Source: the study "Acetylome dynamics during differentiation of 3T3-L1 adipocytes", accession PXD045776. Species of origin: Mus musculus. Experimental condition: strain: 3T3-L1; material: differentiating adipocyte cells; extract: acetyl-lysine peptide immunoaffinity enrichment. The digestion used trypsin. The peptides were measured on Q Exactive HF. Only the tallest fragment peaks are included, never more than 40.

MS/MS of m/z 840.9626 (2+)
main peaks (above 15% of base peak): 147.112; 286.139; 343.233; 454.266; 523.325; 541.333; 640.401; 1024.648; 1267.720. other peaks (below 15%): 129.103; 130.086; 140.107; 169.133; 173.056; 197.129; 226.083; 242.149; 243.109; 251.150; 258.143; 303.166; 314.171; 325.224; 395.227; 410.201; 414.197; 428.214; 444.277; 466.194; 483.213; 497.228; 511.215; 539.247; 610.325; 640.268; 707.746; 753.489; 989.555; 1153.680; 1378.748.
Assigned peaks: 147.11 is y1, 343.23 is y3, 444.28 is y4, 541.33 is y5, 640.40 is y6, 753.49 is y7, 1153.68 is y10, 1267.72 is y11, 173.06 is b2, 286.14 is b3, 414.20 is b4, 129.10 is y1-18, 130.09 is y1-17, 325.22 is y3-18, 523.33 is y5-18, 1378.75 is y12-17, 511.22 is b5-17, 258.14 is a3, 169.13 is int. VP-28, 197.13 is int. VP, 242.15 is int. LQ, 243.11 is int. QN, 314.17 is int. EK(prop), 395.23 is int. VPTP, 410.20 is int. NEK(prop)-18, 428.21 is int. NEK(prop)
Peptide candidates:
1. DGLQNEK(prop)SIVPTPVK (probable)
PTMs: propionylation on K7
Formula: C74H125N19O25
Mass error: +0.7 ppm
Matched intensity: 79%
Backbone bonds with an ion: 10 of 14
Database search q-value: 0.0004
Protein's organism: Mus musculus
Measured neutral mass: 1679.911 Da
Residues whose order the peaks leave open: D1-G2, E6-S8, P13-V14